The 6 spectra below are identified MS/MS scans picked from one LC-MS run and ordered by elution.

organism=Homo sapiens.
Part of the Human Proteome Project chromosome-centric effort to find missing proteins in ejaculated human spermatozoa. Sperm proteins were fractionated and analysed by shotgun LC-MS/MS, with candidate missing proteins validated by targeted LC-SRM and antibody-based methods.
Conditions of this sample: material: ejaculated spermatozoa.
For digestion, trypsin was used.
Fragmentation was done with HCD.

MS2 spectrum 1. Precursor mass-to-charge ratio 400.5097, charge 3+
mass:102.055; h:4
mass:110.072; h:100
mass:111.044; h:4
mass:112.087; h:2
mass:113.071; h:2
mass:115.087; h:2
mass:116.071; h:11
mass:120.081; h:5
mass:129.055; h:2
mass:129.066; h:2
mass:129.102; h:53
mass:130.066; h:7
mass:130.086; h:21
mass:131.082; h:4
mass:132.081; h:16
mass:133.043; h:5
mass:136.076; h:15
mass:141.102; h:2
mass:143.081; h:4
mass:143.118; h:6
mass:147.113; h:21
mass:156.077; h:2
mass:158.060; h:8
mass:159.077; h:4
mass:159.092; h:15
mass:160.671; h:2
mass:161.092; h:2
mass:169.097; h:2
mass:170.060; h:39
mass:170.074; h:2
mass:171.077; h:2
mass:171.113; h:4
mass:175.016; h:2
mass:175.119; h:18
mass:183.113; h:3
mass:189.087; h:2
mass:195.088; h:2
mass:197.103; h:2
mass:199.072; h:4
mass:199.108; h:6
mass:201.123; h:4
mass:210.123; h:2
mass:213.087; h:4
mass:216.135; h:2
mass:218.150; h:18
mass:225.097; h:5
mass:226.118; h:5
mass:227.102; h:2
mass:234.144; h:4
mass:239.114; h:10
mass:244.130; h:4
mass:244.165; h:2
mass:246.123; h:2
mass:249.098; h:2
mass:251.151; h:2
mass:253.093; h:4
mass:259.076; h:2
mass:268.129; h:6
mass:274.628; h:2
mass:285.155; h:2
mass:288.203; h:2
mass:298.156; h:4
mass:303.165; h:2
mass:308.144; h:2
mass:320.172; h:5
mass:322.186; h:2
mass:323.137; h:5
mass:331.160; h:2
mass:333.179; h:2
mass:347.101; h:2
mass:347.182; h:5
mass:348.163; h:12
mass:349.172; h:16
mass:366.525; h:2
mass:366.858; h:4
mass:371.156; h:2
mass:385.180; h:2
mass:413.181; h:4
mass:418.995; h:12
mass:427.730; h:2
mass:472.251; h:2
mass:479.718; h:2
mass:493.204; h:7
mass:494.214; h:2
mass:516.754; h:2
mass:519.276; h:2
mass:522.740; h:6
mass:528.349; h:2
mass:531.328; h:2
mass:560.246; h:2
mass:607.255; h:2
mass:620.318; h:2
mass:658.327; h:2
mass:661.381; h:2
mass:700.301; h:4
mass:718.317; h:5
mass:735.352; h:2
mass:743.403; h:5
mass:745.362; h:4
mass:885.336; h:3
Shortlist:
* WKDYNC(+57.02)DAK, 99%
Peak labels:
147.113	y(1)
218.150	y(2)
333.179	y(3)
493.204	y(4)
607.255	y(5)
885.336	y(7)
129.102	y(1)-H2O
130.086	y(1)-NH3
201.123	y(2)-NH3
298.156	b(2)-NH3
413.181	b(3)-NH3
133.043	Imm-C(cam)
136.076	Imm-Y
159.092	Imm-W

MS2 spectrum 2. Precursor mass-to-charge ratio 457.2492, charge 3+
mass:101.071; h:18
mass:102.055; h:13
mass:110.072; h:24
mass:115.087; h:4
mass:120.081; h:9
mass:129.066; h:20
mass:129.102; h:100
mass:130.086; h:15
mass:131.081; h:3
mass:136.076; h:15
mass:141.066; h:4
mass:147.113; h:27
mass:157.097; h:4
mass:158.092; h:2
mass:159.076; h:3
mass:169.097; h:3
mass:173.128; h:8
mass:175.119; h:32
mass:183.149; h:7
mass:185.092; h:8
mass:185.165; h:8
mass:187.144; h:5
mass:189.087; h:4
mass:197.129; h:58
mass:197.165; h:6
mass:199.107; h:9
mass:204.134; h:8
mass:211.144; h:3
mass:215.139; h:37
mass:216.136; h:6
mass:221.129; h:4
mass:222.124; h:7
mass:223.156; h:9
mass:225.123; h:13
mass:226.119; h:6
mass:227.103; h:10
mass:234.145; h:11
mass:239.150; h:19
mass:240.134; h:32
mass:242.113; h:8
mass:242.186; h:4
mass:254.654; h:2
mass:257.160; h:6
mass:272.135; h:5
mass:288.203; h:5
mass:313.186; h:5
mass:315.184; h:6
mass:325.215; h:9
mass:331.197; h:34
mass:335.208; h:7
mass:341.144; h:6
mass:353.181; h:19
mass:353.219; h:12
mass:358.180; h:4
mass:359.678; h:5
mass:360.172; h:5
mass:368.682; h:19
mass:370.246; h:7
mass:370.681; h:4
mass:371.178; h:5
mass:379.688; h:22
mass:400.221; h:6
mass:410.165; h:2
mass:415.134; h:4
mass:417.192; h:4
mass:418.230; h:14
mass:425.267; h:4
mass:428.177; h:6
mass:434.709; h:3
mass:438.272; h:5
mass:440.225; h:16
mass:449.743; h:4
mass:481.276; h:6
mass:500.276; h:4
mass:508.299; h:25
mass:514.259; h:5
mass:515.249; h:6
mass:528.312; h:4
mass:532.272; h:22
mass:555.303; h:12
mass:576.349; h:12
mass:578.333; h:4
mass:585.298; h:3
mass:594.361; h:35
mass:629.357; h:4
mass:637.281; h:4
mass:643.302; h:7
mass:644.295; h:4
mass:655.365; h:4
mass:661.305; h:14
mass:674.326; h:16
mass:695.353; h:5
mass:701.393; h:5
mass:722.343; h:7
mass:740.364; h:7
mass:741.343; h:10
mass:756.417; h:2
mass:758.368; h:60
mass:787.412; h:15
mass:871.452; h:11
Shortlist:
* EIQKLPENSPSK, 99%
Peak labels:
147.113	y(1)
234.145	y(2)
331.197	y(3)
418.230	y(4)
532.272	y(5)
758.368	y(7)
379.688	y(7)++
871.452	y(8)
500.276	y(9)++
129.102	y(1)-H2O
130.086	y(1)-NH3
216.136	y(2)-H2O
313.186	y(3)-H2O
157.097	y(3)-H2O++
400.221	y(4)-H2O
514.259	y(5)-H2O
515.249	y(5)-NH3
643.302	y(6)-H2O
740.364	y(7)-H2O
741.343	y(7)-NH3
370.681	y(7)-H2O++
371.178	y(7)-NH3++
555.303	y(10)-H2O++
225.123	b(2)-H2O
353.181	b(3)-H2O
481.276	b(4)-H2O
594.361	b(5)-H2O
102.055	a(1)
215.139	a(2)
341.144	internal-PEN
370.246	internal-IQK
428.177	internal-PENS
101.071	Imm-Q

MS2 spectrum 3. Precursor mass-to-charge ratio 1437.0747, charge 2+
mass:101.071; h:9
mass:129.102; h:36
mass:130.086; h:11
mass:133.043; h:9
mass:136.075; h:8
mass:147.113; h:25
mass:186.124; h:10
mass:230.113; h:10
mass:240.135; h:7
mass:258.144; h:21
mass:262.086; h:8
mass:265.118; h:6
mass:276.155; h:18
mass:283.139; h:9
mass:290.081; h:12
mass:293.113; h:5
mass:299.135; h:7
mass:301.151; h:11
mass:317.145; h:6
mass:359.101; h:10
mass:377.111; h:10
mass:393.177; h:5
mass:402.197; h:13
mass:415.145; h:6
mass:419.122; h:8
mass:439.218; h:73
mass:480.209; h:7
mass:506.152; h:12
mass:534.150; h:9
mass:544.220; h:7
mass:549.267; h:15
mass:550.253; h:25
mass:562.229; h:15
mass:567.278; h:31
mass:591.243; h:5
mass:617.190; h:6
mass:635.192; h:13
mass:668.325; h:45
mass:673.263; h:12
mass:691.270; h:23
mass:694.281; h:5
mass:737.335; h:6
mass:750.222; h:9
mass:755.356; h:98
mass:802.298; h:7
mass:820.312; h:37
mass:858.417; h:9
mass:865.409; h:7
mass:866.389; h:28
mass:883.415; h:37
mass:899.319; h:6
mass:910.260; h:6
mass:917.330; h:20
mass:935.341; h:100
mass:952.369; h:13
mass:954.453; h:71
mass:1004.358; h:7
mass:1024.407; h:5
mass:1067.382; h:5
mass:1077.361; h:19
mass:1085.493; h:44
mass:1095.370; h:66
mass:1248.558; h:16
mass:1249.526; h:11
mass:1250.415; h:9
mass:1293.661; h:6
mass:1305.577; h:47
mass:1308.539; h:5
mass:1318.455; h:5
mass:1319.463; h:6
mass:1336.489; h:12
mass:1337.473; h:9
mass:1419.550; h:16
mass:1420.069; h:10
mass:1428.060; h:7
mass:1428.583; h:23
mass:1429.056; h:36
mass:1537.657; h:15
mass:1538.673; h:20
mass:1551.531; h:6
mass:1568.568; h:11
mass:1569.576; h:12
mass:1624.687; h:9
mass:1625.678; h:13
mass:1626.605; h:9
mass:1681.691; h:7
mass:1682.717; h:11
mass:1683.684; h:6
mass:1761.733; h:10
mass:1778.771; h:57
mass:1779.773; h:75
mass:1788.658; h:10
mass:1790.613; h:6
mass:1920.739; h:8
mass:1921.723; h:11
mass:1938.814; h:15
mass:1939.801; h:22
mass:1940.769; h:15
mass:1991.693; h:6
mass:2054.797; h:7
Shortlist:
* GKDTC(+57.02)EEDC(+57.02)PGSTMGYMAQSTQYEK, 99%
Peak labels:
147.113	y(1)
276.155	y(2)
439.218	y(3)
567.278	y(4)
668.325	y(5)
755.356	y(6)
883.415	y(7)
954.453	y(8)
1085.493	y(9)
1248.558	y(10)
1305.577	y(11)
1537.657	y(13)
1624.687	y(14)
1778.771	y(16)
1938.814	y(17)
186.124	b(2)
301.151	b(3)
402.197	b(4)
562.229	b(5)
691.270	b(6)
820.312	b(7)
935.341	b(8)
1095.370	b(9)
1336.489	b(12)
1568.568	b(14)
1788.658	b(16)
129.102	y(1)-H2O
130.086	y(1)-NH3
258.144	y(2)-H2O
549.267	y(4)-H2O
550.253	y(4)-NH3
865.409	y(7)-H2O
866.389	y(7)-NH3
1761.733	y(16)-NH3
283.139	b(3)-H2O
544.220	b(5)-H2O
673.263	b(6)-H2O
802.298	b(7)-H2O
917.330	b(8)-H2O
1077.361	b(9)-H2O
1318.455	b(12)-H2O
1319.463	b(12)-NH3
1551.531	b(14)-NH3
1067.382	a(9)
1428.060	prec-H2O++
230.113	internal-TQ
262.086	internal-TC(+57.02)
265.118	internal-YE-CO
290.081	internal-C(+57.02)E
293.113	internal-YE
299.135	internal-QST-H2O
317.145	internal-QST
359.101	internal-DTC(+57.02)-H2O
377.111	internal-DTC(+57.02)
393.177	internal-TQY
419.122	internal-C(+57.02)EE
480.209	internal-STQY
506.152	internal-DTC(+57.02)E
534.150	internal-C(+57.02)EED
101.071	Imm-Q
133.043	Imm-C(cam)
136.075	Imm-Y
1538.673	y(13) iso1
1569.576	b(14) iso1
1625.678	y(14) iso1
1779.773	y(16) iso1

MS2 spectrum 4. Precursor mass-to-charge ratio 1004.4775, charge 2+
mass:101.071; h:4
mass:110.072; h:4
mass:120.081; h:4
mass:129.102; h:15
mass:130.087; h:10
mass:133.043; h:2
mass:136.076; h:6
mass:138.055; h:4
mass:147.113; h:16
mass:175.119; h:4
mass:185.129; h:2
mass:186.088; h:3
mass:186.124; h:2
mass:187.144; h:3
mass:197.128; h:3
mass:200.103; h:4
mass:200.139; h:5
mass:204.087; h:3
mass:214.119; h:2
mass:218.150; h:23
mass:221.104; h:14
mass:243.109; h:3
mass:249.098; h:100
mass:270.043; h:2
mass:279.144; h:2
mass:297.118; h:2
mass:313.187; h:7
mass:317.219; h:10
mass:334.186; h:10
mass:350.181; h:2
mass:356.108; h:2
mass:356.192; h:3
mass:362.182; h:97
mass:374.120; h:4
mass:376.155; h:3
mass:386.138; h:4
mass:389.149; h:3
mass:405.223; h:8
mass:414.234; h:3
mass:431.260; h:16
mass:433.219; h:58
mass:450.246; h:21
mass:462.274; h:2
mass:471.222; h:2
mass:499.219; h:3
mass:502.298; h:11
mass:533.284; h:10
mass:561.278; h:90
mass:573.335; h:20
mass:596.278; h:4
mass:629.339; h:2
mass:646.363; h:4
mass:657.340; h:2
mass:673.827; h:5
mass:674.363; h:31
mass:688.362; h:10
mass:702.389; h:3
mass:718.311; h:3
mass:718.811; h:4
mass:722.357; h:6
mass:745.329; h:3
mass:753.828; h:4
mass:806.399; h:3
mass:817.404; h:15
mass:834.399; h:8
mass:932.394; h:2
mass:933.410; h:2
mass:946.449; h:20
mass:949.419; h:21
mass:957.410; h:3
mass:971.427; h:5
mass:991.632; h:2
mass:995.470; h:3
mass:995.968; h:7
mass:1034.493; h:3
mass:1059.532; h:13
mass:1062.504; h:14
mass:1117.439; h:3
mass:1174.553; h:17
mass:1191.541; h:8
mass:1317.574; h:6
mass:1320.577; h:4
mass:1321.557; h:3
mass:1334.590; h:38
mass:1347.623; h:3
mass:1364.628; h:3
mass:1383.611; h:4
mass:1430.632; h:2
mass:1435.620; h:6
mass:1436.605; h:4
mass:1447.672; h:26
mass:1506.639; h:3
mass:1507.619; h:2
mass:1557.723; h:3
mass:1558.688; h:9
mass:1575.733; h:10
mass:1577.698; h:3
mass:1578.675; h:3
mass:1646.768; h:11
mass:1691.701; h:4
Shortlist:
* (-17.03)-QHLAQLC(+57.02)DIEEDAANVAK, 99%
Peak labels:
147.113	y(1)
218.150	y(2)
317.219	y(3)
431.260	y(4)
502.298	y(5)
573.335	y(6)
688.362	y(7)
817.404	y(8)
946.449	y(9)
1059.532	y(10)
1174.553	y(11)
1334.590	y(12)
1447.672	y(13)
1575.733	y(14)
1646.768	y(15)
249.098	b(2)
362.182	b(3)
433.219	b(4)
561.278	b(5)
674.363	b(6)
834.399	b(7)
949.419	b(8)
1062.504	b(9)
1191.541	b(10)
596.278	b(10)++
1320.577	b(11)
1435.620	b(12)
718.311	b(12)++
1506.639	b(13)
753.828	b(13)++
1577.698	b(14)
129.102	y(1)-H2O
130.087	y(1)-NH3
200.139	y(2)-H2O
414.234	y(4)-NH3
1557.723	y(14)-H2O
657.340	b(6)-NH3
932.394	b(8)-NH3
221.104	a(2)
334.186	a(3)
405.223	a(4)
533.284	a(5)
646.363	a(6)
806.399	a(7)
995.470	prec-H2O++
995.968	prec-NH3++
185.129	internal-LA
186.088	internal-AN
186.124	internal-NV-CO
200.103	internal-AQ
214.119	internal-NV
313.187	internal-LAQ
356.108	internal-EED-H2O
356.192	internal-AANV
374.120	internal-EED
389.149	internal-LC(+57.02)D
450.246	internal-HLAQ
101.071	Imm-Q
110.072	Imm-H
133.043	Imm-C(cam)
718.811	b(12)++ iso1

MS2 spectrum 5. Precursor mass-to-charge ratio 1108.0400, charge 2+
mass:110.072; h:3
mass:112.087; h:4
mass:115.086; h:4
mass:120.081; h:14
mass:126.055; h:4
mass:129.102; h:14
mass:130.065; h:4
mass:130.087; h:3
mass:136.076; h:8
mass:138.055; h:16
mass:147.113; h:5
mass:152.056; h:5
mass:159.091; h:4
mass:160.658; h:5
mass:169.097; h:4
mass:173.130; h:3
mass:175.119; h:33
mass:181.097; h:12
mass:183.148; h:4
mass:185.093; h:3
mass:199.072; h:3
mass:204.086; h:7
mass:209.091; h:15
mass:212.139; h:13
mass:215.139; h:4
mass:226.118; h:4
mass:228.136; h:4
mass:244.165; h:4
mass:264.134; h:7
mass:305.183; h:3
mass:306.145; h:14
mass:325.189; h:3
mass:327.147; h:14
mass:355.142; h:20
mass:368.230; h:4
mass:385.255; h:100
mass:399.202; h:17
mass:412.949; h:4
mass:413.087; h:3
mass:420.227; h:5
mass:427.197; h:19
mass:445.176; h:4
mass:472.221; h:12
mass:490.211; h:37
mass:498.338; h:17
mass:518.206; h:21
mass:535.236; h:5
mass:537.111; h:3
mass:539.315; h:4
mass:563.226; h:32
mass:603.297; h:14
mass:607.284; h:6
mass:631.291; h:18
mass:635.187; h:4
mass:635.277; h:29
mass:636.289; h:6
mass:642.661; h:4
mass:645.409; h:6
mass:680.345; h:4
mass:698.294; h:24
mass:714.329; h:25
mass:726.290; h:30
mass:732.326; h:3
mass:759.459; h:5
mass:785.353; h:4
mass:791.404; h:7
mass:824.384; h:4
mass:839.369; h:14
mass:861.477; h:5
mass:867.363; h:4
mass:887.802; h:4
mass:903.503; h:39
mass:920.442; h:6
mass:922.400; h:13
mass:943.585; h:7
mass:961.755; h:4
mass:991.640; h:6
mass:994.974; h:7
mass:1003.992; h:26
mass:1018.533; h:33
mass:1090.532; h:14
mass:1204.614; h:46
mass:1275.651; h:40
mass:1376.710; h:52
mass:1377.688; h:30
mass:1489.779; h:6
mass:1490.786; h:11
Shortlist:
* (-17.03)-QPPPC(+57.02)YLTAWDGSNFLPLR, 99%
Peak labels:
175.119	y(1)
385.255	y(3)
498.338	y(4)
645.409	y(5)
759.459	y(6)
903.503	y(8)
1018.533	y(9)
1204.614	y(10)
1275.651	y(11)
1376.710	y(12)
1489.779	y(13)
1003.992	y(17)++
209.091	b(2)
306.145	b(3)
563.226	b(5)
726.290	b(6)
839.369	b(7)
368.230	y(3)-NH3
680.345	y(12)-NH3++
994.974	y(17)-H2O++
922.400	b(8)-H2O
181.097	a(2)
535.236	a(5)
698.294	a(6)
215.139	internal-LT
355.142	internal-PPC(+57.02)
518.206	internal-PPC(+57.02)Y
631.291	internal-PPC(+57.02)YL
112.087	Imm-R-NH3
120.081	Imm-F
136.076	Imm-Y
159.091	Imm-W

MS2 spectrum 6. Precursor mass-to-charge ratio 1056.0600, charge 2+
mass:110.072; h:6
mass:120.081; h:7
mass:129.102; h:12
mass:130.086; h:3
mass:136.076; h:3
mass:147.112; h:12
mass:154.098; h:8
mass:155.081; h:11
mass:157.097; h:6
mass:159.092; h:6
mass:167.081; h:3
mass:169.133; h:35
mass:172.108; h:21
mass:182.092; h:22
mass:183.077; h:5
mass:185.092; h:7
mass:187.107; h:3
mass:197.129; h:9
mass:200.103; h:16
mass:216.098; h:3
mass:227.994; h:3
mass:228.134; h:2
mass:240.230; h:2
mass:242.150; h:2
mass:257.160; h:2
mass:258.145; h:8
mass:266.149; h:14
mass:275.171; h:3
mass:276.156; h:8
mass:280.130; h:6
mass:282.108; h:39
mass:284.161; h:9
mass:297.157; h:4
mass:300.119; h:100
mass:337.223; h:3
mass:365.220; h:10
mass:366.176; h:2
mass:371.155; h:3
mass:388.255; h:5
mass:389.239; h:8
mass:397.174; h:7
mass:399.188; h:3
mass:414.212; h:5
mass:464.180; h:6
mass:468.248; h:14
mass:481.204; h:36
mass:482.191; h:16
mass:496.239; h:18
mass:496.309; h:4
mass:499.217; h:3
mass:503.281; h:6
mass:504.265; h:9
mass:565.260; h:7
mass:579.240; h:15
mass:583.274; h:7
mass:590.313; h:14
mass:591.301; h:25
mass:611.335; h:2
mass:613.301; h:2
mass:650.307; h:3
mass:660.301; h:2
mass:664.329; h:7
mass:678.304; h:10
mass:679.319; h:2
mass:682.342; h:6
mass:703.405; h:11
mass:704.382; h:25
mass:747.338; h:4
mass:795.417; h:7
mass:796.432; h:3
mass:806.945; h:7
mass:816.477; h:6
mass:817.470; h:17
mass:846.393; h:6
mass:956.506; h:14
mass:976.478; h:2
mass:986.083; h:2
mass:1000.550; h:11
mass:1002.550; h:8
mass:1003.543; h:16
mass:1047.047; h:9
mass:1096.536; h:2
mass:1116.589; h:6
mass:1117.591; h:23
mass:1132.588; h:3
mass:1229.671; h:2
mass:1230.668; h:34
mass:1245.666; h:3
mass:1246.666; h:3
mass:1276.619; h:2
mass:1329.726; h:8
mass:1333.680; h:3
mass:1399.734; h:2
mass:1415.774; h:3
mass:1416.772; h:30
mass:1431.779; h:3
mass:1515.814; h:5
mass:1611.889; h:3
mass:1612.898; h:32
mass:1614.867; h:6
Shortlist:
* QAPSDPVSVLNWLLSDLQ(+0.98)K, 95%
Peak labels:
147.112	y(1)
276.156	y(2)
389.239	y(3)
504.265	y(4)
591.301	y(5)
704.382	y(6)
817.470	y(7)
1003.543	y(8)
1117.591	y(9)
1230.668	y(10)
1329.726	y(11)
1416.772	y(12)
1612.898	y(14)
806.945	y(14)++
956.506	y(17)++
200.103	b(2)
297.157	b(3)
499.217	b(5)
129.102	y(1)-H2O
130.086	y(1)-NH3
258.145	y(2)-H2O
1399.734	y(12)-NH3
182.092	b(2)-H2O
183.077	b(2)-NH3
280.130	b(3)-NH3
366.176	b(4)-H2O
481.204	b(5)-H2O
482.191	b(5)-NH3
579.240	b(6)-NH3
678.304	b(7)-NH3
1276.619	b(12)-H2O
172.108	a(2)
1047.047	prec-H2O++
157.097	internal-PS-CO
167.081	internal-PS-H2O
169.133	internal-PV-CO
185.092	internal-PS
187.107	internal-VS
197.129	internal-PV
228.134	internal-LN
266.149	internal-PVS-H2O
282.108	internal-PSD-H2O
284.161	internal-PVS
300.119	internal-PSD
371.155	internal-APSD
397.174	internal-PSDP
399.188	internal-SDPV
414.212	internal-LNW
496.239	internal-PSDPV
496.309	internal-PVSVL
583.274	internal-PSDPVS
159.092	Imm-W